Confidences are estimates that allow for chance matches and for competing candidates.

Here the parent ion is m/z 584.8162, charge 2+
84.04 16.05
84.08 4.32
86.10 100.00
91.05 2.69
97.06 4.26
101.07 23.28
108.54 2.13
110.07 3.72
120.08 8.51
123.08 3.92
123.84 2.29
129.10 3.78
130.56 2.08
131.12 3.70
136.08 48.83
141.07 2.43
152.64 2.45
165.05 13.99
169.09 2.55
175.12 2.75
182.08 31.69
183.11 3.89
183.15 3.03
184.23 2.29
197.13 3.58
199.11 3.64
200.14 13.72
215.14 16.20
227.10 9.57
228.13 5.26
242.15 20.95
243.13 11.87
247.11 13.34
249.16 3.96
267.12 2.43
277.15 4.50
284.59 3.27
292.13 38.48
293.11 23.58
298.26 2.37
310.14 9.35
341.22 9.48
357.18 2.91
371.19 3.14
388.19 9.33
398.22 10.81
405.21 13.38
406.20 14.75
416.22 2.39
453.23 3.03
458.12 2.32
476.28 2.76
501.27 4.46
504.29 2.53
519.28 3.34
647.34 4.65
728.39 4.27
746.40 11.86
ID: ELYLQVIQY
Chance of being right: 99%
Molecular formula: C56H85N11O16 | Cleavages seen: 7 of 8 | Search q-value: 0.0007 | Source protein: Serine/threonine-protein kinase RIO1 (Riok1, Q922Q2) | Organism: Mus musculus
Peak labels: 84.04 is Imm-E-H2O, 86.10 is Imm-L/I, 101.07 is Imm-Q, 136.08 is Imm-Y, 182.08 is y1, 200.14 is internal QV-CO, 215.14 is a2, 228.13 is internal QV, 242.15 is internal LQ, 243.13 is b2, 249.16 is internal LY-CO, 277.15 is internal LY, 292.13 is y2-H2O, 293.11 is y2-NH3, 310.14 is y2, 341.22 is internal LQV, 388.19 is b3-H2O, 405.21 is y3-H2O, 406.20 is b3, 501.27 is b4-H2O, 519.28 is b4, 647.34 is b5, 728.39 is b6-H2O, 746.40 is b6

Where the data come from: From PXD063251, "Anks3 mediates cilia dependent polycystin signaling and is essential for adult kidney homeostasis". Sample: Mus musculus. The study asks how Anks3 mediates cilia-dependent polycystin signaling in the kidney. Anks3 was immunoprecipitated from primary kidney cell cultures of an inducible Pkd1 conditional mouse line, with (Pkd1 knockout) or without (wild type) in vitro doxycycline induction, three mice each. The Anks3 interactors and phosphorylation changes were compared by label-free proteomics. Sample conditions: strain: Pkd1 flox/flox; Pax8rtTA; TetOCre; material: primary kidney cell culture; extract: anti-Anks3 immunoprecipitate, 75 kDa gel band. The digest was prepared with trypsin. Data acquired on Q Exactive Plus.